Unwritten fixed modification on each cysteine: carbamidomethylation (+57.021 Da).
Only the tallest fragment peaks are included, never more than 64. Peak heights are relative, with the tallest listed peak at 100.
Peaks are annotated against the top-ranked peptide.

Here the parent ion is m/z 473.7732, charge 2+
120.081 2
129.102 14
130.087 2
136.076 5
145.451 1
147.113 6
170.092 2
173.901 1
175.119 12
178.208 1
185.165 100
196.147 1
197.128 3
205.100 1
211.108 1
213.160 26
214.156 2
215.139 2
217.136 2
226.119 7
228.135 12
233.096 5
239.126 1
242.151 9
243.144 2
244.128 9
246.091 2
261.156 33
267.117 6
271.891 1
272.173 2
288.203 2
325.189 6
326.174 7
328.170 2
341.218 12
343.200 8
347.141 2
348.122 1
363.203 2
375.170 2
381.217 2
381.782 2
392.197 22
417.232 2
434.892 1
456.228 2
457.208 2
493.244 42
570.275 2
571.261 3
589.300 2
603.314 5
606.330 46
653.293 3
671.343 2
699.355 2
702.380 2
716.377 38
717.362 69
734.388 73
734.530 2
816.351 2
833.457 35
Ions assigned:
m/z 129.102: y(1)-H2O
m/z 130.087: y(1)-NH3
m/z 147.113: y(1)
m/z 185.165: a(2)
m/z 197.128: LT-H2O internal
m/z 205.100: TM-CO internal
m/z 213.160: b(2)
m/z 214.156: QL-CO internal
m/z 215.139: LT internal
m/z 228.135: VQ internal
m/z 233.096: TM internal
m/z 242.151: QL internal
m/z 243.144: y(2)-H2O
m/z 244.128: y(2)-NH3
m/z 246.091: MN internal
m/z 261.156: y(2)
m/z 325.189: QLT-H2O internal
m/z 341.218: b(3)
m/z 343.200: QLT internal
m/z 347.141: TMN internal
m/z 375.170: y(3)-NH3
m/z 392.197: y(3)
m/z 417.232: y(7)++
m/z 493.244: y(4)
m/z 589.300: y(5)-NH3
m/z 606.330: y(5)
m/z 716.377: y(6)-H2O
m/z 717.362: y(6)-NH3
m/z 734.388: y(6)
m/z 833.457: y(7)
Rank 1: IVQLTMNK (secure, 99%)
Formula: C41H75N11O12S; Theoretical neutral mass: 945.5317 Da; Mass error: +0.1 ppm; Bond coverage: 7 of 7; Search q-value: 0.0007; Precursor neutral mass: 945.532 Da

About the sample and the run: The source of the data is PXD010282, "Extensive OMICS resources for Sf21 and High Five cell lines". Species listed for the study: Spodoptera frugiperda and Trichoplusia ni. Sample details: strain: High Five; material: cells; extract: tryptic peptides, high pH reversed-phase prefractionated; method: MaxQuant Andromeda peak list, HCD FTMS. Cleaved with trypsin. Multiply charged fragments may be listed at their singly charged m/z, since the data were charge-deconvoluted.